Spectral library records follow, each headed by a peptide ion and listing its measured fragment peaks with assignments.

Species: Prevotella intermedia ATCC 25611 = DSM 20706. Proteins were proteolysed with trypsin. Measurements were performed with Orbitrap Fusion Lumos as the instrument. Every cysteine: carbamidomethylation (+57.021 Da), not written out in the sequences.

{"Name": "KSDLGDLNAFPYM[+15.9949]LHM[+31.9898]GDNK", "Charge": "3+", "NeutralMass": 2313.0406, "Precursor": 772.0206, "peaks": {"110.071": [297, "imm(H)"], "120.080": [999, "imm(F)"], "129.102": [725, "y1-H2O"], "130.086": [110, "y1-NH3"], "136.075": [516, "imm(Y)"], "147.112": [195, "y1"], "175.119": 212, "183.149": 135, "197.128": 75, "201.123": 79, "211.144": 72, "215.139": 79, "226.118": 121, "228.134": [92, "internal LN"], "233.128": [137, "internal PY-CO"], "244.129": [118, "y2-NH3"], "249.160": 637, "251.150": [65, "internal LH"], "261.123": [84, "internal PY"], "261.155": [297, "y2"], "277.154": 724, "375.198": 78, "433.205": [74, "y4"], "457.733": [90, "b9++"], "461.739": 92, "476.247": 96, "573.290": 67, "595.268": [166, "y10-CH4SO++"], "596.234": [119, "y5"], "616.294": [254, "b6"], "627.268": [284, "y10++"], "646.669": 90, "729.376": [238, "b7"], "733.294": [208, "y6"], "757.335": 66, "821.333": [65, "internal PYM[+15.9949]LHM[+31.9898]"], "826.395": [98, "b8-NH3"], "843.420": [377, "b8"], "846.377": [116, "y7"], "863.932": 119, "864.431": 144, "878.437": 108, "886.461": [79, "a9"], "896.440": [94, "b9-H2O"], "897.439": [160, "b9-NH3"], "914.457": [551, "b9"], "920.977": 83, "929.402": 146, "960.490": 124, "968.997": 281, "969.499": 401, "993.395": 160, "1044.504": [104, "b10-NH3"], "1061.526": [254, "b10"], "1078.553": 68, "1092.476": [103, "y9-CH4SO"], "1156.477": [98, "y9"], "1172.514": 96, "1189.529": [566, "y10-CH4SO"], "1215.616": 73, "1236.505": [79, "y10-NH3"], "1253.528": [424, "y10"], "1400.583": 81, "1453.711": 70}}
Confidence in the match: high

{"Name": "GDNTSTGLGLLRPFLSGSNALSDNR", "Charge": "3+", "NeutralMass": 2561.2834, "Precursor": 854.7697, "peaks": {"120.080": [73, "imm(F)"], "127.050": 53, "129.102": 69, "136.075": 57, "145.061": [55, "a2"], "170.092": 49, "171.076": 128, "173.055": [132, "b2"], "175.119": [158, "y1"], "188.103": [66, "internal NT-CO"], "198.087": [69, "internal NT-H2O"], "216.098": [155, "internal NT"], "230.077": [56, "internal DN"], "245.128": [50, "internal PF"], "253.165": 55, "268.093": 51, "269.088": [52, "b3-H2O"], "272.135": [119, "y2-NH3"], "287.099": [100, "b3"], "289.162": [878, "y2"], "325.114": 74, "342.141": 53, "343.125": 90, "370.136": [117, "b4-H2O"], "388.146": [118, "b4"], "412.146": 53, "439.157": 74, "440.297": [58, "internal GLLR"], "457.168": [113, "b5-H2O"], "491.221": [122, "y4"], "523.180": 48, "540.204": 49, "541.190": 62, "604.305": [111, "y5"], "610.402": 71, "675.342": [90, "y6"], "767.391": [157, "y14++"], "789.384": [59, "y7"], "798.487": 55, "823.933": [212, "y15++"], "880.475": [132, "y16++"], "899.981": [48, "y17-H2O++"], "908.986": [999, "y17++"], "933.438": [143, "y9"], "965.527": [293, "y18++"], "985.531": [85, "y19-NH3++"], "994.039": [962, "y19++"], "1020.469": [228, "y10"], "1035.557": [75, "y20-H2O++"], "1036.057": [106, "y20-NH3++"], "1044.562": [817, "y20++"], "1070.068": 139, "1079.071": [79, "y21-H2O++"], "1079.570": [121, "y21-NH3++"], "1088.078": [870, "y21++"], "1130.094": [48, "y22-NH3++"], "1133.552": [82, "y11"], "1138.602": [224, "y22++"], "1360.659": [58, "y13-NH3"], "1377.673": [399, "y13"], "1528.807": 83, "1698.913": 93, "1799.957": 65, "1886.991": 68}}
Confidence in the match: very high